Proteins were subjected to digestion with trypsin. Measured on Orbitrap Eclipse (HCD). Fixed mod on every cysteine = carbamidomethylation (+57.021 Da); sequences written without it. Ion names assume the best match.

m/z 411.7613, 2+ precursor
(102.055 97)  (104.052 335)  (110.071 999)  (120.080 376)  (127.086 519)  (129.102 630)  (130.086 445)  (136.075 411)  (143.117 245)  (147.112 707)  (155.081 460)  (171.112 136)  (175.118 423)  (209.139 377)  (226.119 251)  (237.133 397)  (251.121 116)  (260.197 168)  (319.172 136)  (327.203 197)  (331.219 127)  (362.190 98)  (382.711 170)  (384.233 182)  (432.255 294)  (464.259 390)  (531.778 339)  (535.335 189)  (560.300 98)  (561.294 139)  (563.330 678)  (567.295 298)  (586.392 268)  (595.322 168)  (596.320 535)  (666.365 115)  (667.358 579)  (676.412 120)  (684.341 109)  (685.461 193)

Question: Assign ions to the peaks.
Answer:
ion	m/z
imm(H)	110.071
y1-H2O	129.102
y1-NH3	130.086
y1	147.112
a2	209.139
b2	237.133
y2	260.197
int VLN	327.203
b4	464.259
a5	535.335
b5	563.330
y5	586.392
b6	676.412
y6	685.461

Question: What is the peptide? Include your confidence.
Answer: HVLNVLK - confident

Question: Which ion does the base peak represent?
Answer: It is imm(H) at m/z 110.071: the immonium ion of histidine.

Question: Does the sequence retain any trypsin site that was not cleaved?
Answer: None were missed.

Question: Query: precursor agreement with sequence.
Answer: From the calculated m/z, 411.7634, an error of -5.2 ppm follows.

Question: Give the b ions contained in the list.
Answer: b2, b4, b5 and b6.